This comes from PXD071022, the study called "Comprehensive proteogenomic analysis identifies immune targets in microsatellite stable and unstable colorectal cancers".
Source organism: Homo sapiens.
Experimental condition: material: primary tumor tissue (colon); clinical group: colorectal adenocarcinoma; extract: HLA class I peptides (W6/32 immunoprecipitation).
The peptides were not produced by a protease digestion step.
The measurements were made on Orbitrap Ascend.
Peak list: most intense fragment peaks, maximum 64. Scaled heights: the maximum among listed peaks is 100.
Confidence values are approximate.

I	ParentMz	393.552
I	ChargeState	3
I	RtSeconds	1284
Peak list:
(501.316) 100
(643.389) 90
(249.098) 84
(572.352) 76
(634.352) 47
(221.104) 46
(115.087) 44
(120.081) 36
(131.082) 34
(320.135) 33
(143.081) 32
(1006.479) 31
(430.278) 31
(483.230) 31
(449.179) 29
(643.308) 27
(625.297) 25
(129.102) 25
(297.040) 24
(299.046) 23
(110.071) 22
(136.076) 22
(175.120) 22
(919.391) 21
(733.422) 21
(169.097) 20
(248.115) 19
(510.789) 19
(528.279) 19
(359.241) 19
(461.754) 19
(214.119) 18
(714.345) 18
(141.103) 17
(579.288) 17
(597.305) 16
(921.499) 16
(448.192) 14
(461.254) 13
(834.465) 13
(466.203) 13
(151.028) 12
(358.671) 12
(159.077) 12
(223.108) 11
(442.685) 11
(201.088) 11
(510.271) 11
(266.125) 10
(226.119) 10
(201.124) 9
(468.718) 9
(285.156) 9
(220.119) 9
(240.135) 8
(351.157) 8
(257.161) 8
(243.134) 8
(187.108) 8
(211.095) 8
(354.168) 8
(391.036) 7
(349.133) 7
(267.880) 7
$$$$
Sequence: SAVSTVTKTER, probability 0.90
PTMs: none | Theoretical neutral mass: 1177.6303 Da | Intensity explained: 14% | Protein match: Smoothelin (SMTN, P53814) | Location: 661-671 | Taxon: Homo sapiens | Measured neutral mass: 1177.634 Da
Explained peaks: 131.082 [a2], 159.077 [b2], 175.120 [y1], 240.135 [b3-H2O], 461.254 [y8^2+], 510.789 [y9^2+], 634.352 [y5], 733.422 [y6], 834.465 [y7], 921.499 [y8]